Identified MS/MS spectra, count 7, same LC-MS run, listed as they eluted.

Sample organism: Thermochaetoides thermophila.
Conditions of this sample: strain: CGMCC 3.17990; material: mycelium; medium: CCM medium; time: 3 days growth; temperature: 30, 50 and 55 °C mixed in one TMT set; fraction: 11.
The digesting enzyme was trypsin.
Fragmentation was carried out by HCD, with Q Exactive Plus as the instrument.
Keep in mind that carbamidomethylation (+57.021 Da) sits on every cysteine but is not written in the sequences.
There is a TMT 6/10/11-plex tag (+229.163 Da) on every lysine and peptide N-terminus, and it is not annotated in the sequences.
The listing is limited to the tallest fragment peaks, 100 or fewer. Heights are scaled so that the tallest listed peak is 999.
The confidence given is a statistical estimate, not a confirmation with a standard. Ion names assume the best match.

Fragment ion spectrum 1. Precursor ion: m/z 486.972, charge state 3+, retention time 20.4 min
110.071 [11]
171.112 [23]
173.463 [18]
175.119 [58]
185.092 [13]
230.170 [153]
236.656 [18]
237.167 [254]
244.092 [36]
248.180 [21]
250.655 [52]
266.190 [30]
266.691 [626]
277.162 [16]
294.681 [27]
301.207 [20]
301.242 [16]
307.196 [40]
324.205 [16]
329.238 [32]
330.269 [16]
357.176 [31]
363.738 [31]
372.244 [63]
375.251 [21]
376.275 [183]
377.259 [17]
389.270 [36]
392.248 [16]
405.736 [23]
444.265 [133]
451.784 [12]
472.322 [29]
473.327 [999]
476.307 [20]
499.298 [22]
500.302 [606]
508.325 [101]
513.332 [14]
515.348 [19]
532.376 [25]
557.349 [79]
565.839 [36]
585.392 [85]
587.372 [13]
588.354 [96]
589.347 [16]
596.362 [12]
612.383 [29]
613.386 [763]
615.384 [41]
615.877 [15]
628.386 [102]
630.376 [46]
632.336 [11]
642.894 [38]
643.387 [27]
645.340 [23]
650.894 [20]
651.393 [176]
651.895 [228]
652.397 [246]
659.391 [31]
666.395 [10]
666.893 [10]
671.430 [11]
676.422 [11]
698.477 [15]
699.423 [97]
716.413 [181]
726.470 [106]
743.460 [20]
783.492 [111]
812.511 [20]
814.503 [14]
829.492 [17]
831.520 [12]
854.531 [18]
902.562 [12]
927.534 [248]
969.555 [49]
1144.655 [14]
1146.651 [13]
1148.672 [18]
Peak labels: 175.119 -> y1, 532.376 -> y2, 266.691 -> y2 2+, 324.205 -> y3 2+, 831.520 -> y5, 902.562 -> y6, 451.784 -> y6 2+, 508.325 -> y7 2+, 565.839 -> y8 2+, 329.238 -> b1, 444.265 -> b2, 557.349 -> b3, 628.386 -> b4, 699.423 -> b5, 812.511 -> b6, 927.534 -> b7, 642.894 -> b8 2+, 515.348 -> y2-NH3, 630.376 -> y3-NH3, 743.460 -> y4-NH3, 814.503 -> y5-NH3, 301.242 -> a1, 671.430 -> a5, 230.170 -> intact tag
Possible identities:
1. VDIAALDKR (prob. 0.99)
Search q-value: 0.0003

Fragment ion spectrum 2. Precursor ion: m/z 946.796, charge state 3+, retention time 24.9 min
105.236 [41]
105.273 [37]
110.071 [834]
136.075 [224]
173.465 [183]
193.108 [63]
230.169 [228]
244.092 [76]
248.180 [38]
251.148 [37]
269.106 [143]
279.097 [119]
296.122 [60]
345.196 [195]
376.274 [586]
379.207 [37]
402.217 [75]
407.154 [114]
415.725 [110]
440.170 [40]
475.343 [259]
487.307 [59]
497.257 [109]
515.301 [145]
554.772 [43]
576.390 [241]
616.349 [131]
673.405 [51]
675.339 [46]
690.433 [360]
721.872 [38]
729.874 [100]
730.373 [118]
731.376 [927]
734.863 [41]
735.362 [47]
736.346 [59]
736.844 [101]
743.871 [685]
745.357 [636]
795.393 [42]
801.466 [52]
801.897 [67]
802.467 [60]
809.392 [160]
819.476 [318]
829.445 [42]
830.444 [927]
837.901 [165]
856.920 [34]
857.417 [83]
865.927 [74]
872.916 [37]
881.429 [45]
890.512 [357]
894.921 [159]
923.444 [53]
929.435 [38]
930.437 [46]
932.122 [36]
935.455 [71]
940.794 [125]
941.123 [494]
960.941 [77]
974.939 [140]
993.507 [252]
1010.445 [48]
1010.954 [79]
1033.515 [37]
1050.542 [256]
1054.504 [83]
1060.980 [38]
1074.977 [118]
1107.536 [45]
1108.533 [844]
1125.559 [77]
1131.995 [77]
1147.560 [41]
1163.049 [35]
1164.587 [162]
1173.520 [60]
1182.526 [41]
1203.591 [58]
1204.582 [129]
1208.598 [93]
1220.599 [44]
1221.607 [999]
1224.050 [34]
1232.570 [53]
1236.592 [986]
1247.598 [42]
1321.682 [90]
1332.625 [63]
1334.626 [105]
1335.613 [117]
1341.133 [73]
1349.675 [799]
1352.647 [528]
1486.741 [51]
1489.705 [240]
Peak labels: 376.274 -> y1, 475.343 -> y2, 576.390 -> y3, 690.433 -> y4, 819.476 -> y5, 890.512 -> y6, 1050.542 -> y7, 1164.587 -> y8, 1221.607 -> y9, 1352.647 -> y10, 1489.705 -> y11, 745.357 -> y11 2+, 801.897 -> y12 2+, 865.927 -> y13 2+, 923.444 -> y14 2+, 1054.504 -> y16 2+, 1247.598 -> y20 2+, 345.196 -> b1, 402.217 -> b2, 515.301 -> b3, 616.349 -> b4, 731.376 -> b5, 830.444 -> b6, 993.507 -> b7, 1108.533 -> b8, 1236.592 -> b9, 1349.675 -> b10, 1486.741 -> b11, 743.871 -> b11 2+, 809.392 -> b12 2+, 837.901 -> b13 2+, 894.921 -> b14 2+, 974.939 -> b15 2+, 1074.977 -> b17 2+, 1131.995 -> b18 2+, 1182.526 -> b19 2+, 673.405 -> y4-NH3, 801.466 -> y5-H2O, 1033.515 -> y7-NH3, 1147.560 -> y8-NH3, 1203.591 -> y9-H2O, 1204.582 -> y9-NH3, 1334.626 -> y10-H2O, 1335.613 -> y10-NH3, 736.346 -> y11-H2O 2+, 736.844 -> y11-NH3 2+, 856.920 -> y13-H2O 2+, 857.417 -> y13-NH3 2+, 734.863 -> b11-H2O 2+, 735.362 -> b11-NH3 2+, 1173.520 -> b19-H2O 2+, 487.307 -> a3, 1208.598 -> a9, 1321.682 -> a10, 940.794 -> precursor-H2O 3+, 941.123 -> precursor-NH3 3+, 244.092 -> DQ internal, 251.148 -> IH internal, 269.106 -> HM internal, 279.097 -> YD internal, 379.207 -> QIH internal, 407.154 -> YDQ internal, 440.170 -> HMGN internal, 110.071 -> imm H, 136.075 -> imm Y, 230.169 -> intact tag
Possible identities:
1. DGLTDVYDQIHMGNCAENTVK (prob. 0.99)
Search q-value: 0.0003

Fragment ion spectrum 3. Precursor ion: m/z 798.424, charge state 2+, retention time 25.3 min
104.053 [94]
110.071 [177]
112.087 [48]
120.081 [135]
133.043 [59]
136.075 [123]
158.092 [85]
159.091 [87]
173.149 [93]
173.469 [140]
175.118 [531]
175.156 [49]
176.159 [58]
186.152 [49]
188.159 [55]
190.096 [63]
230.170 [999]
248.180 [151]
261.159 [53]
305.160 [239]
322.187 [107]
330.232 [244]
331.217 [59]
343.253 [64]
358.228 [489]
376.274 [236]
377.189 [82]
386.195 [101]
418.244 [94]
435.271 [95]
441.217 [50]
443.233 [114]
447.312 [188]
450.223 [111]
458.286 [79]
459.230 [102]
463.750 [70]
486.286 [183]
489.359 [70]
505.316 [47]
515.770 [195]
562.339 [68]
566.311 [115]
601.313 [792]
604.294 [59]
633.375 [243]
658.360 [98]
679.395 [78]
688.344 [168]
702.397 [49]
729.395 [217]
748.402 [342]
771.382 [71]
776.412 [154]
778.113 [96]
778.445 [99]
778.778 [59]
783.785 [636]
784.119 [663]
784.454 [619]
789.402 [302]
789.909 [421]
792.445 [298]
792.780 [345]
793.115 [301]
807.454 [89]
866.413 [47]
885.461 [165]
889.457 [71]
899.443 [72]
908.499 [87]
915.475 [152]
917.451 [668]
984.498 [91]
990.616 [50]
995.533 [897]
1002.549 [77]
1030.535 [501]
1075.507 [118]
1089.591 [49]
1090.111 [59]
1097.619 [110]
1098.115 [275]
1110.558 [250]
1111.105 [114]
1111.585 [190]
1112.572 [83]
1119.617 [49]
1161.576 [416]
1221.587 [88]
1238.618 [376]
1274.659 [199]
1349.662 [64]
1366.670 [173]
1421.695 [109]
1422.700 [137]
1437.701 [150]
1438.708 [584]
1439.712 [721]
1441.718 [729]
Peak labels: 175.118 -> y1, 322.187 -> y2, 435.271 -> y3, 566.311 -> y4, 679.395 -> y5, 807.454 -> y6, 908.499 -> y7, 995.533 -> y8, 1110.558 -> y9, 1238.618 -> y10, 358.228 -> b1, 486.286 -> b2, 601.313 -> b3, 688.344 -> b4, 917.451 -> b6, 1030.535 -> b7, 1161.576 -> b8, 1274.659 -> b9, 158.092 -> y1-NH3, 305.160 -> y2-NH3, 418.244 -> y3-NH3, 1221.587 -> y10-NH3, 771.382 -> b5-H2O, 899.443 -> b6-H2O, 330.232 -> a1, 889.457 -> a6, 789.909 -> precursor-NH3 2+, 104.053 -> imm M, 112.087 -> imm R-NH3, 120.081 -> imm F, 230.170 -> intact tag
Possible identities:
1. QQDSTQLMLFR (prob. 0.99)
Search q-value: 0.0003

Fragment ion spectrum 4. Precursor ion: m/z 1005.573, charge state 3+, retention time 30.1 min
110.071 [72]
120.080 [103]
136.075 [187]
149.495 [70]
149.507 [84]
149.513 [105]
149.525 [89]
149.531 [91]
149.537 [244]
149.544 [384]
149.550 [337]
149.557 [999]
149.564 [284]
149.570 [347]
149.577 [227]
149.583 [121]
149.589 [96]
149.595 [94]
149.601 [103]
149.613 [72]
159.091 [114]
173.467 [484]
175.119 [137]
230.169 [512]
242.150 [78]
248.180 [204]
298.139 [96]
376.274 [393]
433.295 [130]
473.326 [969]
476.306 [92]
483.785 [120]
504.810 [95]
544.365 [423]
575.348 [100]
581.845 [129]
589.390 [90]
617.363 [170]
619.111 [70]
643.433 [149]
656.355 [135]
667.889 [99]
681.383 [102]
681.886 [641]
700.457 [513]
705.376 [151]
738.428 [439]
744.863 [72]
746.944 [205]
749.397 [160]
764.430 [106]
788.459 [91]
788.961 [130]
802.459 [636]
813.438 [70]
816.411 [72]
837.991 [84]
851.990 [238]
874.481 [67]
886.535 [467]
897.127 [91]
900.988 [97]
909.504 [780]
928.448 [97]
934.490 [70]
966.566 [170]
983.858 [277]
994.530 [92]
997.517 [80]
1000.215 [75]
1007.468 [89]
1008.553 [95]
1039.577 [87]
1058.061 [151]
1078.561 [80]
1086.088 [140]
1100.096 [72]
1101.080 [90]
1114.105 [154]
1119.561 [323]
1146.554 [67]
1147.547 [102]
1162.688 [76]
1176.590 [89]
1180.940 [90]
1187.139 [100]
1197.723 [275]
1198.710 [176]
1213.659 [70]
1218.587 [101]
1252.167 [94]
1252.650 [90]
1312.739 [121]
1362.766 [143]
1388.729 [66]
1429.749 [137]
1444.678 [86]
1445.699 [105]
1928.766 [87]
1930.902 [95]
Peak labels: 376.274 -> y1, 473.326 -> y2, 544.365 -> y3, 643.433 -> y4, 700.457 -> y5, 886.535 -> y6, 1197.723 -> y9, 1312.739 -> y10, 966.566 -> b4, 483.785 -> b4 2+, 1162.688 -> b6, 581.845 -> b6 2+, 617.363 -> b7 2+, 1362.766 -> b8, 681.886 -> b8 2+, 738.428 -> b9 2+, 802.459 -> b10 2+, 851.990 -> b11 2+, 909.504 -> b12 2+, 1008.553 -> b14 2+, 900.988 -> b12-NH3 2+, 136.075 -> imm Y, 159.091 -> imm W, 230.169 -> intact tag
Possible identities:
1. YKSEPVAELQVDPTLWGVAPK (prob. 0.99)
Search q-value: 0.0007

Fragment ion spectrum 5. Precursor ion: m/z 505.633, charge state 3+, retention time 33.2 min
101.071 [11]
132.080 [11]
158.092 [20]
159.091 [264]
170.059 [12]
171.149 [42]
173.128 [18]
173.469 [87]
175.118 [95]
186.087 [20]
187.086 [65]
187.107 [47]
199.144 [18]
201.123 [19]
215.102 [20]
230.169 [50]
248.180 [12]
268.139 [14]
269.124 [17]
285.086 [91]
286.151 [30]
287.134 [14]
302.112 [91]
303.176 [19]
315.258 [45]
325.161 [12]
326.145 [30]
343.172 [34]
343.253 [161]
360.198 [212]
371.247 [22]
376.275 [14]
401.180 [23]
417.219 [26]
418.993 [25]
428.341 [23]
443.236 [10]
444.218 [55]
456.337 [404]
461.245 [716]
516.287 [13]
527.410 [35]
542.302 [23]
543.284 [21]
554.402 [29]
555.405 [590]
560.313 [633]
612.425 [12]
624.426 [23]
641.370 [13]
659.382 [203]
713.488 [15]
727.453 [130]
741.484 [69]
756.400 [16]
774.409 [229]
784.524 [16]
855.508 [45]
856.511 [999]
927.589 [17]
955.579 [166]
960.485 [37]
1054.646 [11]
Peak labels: 175.118 -> y1, 303.176 -> y2, 360.198 -> y3, 461.245 -> y4, 560.313 -> y5, 659.382 -> y6, 774.409 -> y7, 960.485 -> y8, 343.253 -> b1, 456.337 -> b2, 555.405 -> b3, 741.484 -> b4, 856.511 -> b5, 955.579 -> b6, 1054.646 -> b7, 158.092 -> y1-NH3, 286.151 -> y2-NH3, 343.172 -> y3-NH3, 443.236 -> y4-H2O, 444.218 -> y4-NH3, 542.302 -> y5-H2O, 543.284 -> y5-NH3, 641.370 -> y6-H2O, 756.400 -> y7-H2O, 315.258 -> a1, 428.341 -> a2, 527.410 -> a3, 713.488 -> a4, 927.589 -> a6, 171.149 -> VV-CO internal, 173.128 -> VT-CO internal, 186.087 -> GQ internal, 187.107 -> DV-CO internal, 199.144 -> VV internal, 201.123 -> VT internal, 215.102 -> DV internal, 269.124 -> TGQ-H2O internal, 287.134 -> TGQ internal, 302.112 -> WD internal, 401.180 -> VWD internal, 101.071 -> imm Q, 159.091 -> imm W, 230.169 -> intact tag
Possible identities:
1. IIVWDVVTGQR (prob. 0.99)
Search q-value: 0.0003

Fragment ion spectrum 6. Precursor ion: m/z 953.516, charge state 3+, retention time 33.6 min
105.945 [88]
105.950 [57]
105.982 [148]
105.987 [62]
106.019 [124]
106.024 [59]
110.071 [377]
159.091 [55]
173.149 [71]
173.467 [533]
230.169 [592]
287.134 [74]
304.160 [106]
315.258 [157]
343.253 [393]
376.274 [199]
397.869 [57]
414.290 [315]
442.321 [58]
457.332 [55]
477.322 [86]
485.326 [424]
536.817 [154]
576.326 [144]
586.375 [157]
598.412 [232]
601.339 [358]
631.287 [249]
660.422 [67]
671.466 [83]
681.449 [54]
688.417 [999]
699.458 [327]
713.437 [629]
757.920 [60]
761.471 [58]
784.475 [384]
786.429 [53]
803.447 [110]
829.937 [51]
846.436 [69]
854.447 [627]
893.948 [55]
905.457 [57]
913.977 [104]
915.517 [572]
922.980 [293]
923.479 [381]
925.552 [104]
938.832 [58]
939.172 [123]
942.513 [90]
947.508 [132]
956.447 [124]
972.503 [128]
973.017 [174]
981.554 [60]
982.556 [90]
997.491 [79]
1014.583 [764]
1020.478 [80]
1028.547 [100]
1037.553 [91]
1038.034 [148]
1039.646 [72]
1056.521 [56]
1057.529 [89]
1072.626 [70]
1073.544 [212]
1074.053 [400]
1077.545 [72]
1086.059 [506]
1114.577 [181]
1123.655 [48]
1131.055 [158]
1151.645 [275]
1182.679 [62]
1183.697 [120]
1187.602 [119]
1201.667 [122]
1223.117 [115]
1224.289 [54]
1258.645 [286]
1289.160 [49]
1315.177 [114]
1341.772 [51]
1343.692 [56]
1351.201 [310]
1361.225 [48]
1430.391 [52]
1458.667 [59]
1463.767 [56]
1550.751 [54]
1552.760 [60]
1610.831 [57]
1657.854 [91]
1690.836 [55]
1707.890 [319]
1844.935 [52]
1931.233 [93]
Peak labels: 376.274 -> y1, 477.322 -> y2, 688.417 -> y4, 803.447 -> y5, 1072.626 -> y7, 536.817 -> y7 2+, 1201.667 -> y8, 601.339 -> y8 2+, 1463.767 -> y10, 1610.831 -> y11, 1707.890 -> y12, 854.447 -> y12 2+, 1844.935 -> y13, 922.980 -> y13 2+, 972.503 -> y14 2+, 1038.034 -> y15 2+, 1073.544 -> y16 2+, 1131.055 -> y17 2+, 1187.602 -> y18 2+, 1223.117 -> y19 2+, 1258.645 -> y20 2+, 343.253 -> b1, 414.290 -> b2, 485.326 -> b3, 598.412 -> b4, 713.437 -> b5, 784.475 -> b6, 915.517 -> b7, 1014.583 -> b8, 1151.645 -> b9, 576.326 -> b9 2+, 1657.854 -> b13, 893.948 -> b14 2+, 1028.547 -> b16 2+, 1086.059 -> b17 2+, 942.513 -> y6-NH3, 913.977 -> y13-H2O 2+, 1077.545 -> b17-NH3 2+, 315.258 -> a1, 457.332 -> a3, 947.508 -> precursor-H2O 3+, 110.071 -> imm H, 230.169 -> intact tag, 923.479 -> y13 2+ isotope, 1074.053 -> y16 2+ isotope
Possible identities:
1. LAAIDAMVHPFFDELRDPNTK (prob. 0.99)
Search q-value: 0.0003

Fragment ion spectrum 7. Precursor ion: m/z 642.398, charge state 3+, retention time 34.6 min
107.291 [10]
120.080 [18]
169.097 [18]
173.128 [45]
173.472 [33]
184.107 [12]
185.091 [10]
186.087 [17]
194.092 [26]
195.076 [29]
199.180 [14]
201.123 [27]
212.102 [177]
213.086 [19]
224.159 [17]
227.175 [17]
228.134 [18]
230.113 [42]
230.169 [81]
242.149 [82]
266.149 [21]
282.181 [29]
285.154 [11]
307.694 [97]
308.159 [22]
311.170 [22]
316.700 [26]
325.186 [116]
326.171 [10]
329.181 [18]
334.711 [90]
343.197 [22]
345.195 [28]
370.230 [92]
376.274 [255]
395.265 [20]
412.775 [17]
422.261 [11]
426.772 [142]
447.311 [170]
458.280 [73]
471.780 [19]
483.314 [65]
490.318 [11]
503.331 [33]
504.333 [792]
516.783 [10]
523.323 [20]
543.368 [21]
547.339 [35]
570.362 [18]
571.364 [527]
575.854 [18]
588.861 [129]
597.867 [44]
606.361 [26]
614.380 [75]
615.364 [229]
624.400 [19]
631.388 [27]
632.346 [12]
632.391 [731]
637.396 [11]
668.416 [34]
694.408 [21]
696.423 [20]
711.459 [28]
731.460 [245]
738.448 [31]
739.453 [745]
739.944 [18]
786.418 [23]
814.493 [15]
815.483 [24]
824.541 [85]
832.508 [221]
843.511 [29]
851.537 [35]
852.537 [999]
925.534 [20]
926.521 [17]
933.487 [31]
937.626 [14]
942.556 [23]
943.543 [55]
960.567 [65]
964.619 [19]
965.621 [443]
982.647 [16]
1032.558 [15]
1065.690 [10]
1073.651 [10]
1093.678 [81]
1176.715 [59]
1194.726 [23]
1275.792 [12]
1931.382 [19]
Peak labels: 376.274 -> y1, 447.311 -> y2, 224.159 -> y2 2+, 504.333 -> y3, 632.391 -> y4, 316.700 -> y4 2+, 731.460 -> y5, 832.508 -> y6, 960.567 -> y7, 1073.651 -> y8, 345.195 -> b1, 458.280 -> b2, 571.364 -> b3, 668.416 -> b4, 739.453 -> b5, 852.537 -> b6, 965.621 -> b7, 1093.678 -> b8, 1194.726 -> b9, 614.380 -> y4-H2O, 615.364 -> y4-NH3, 814.493 -> y6-H2O, 815.483 -> y6-NH3, 942.556 -> y7-H2O, 943.543 -> y7-NH3, 471.780 -> y7-H2O 2+, 1176.715 -> b9-H2O, 1275.792 -> b10-H2O, 543.368 -> a3, 711.459 -> a5, 824.541 -> a6, 937.626 -> a7, 1065.690 -> a8, 169.097 -> PA internal, 173.128 -> TV-CO internal, 186.087 -> QG internal, 199.180 -> LL-CO internal, 201.123 -> TV internal, 212.102 -> QT-H2O internal, 227.175 -> LL internal, 228.134 -> VQ internal, 230.113 -> QT internal, 242.149 -> LQ internal, 282.181 -> LPA internal, 285.154 -> VQG internal, 311.170 -> QTV-H2O internal, 325.186 -> LQT-H2O internal, 329.181 -> QTV internal, 343.197 -> LQT internal, 395.265 -> LLPA internal, 523.323 -> PALLQ internal, 230.169 -> intact tag
Possible identities:
1. DLLPALLQTVQGAK (prob. 0.99)
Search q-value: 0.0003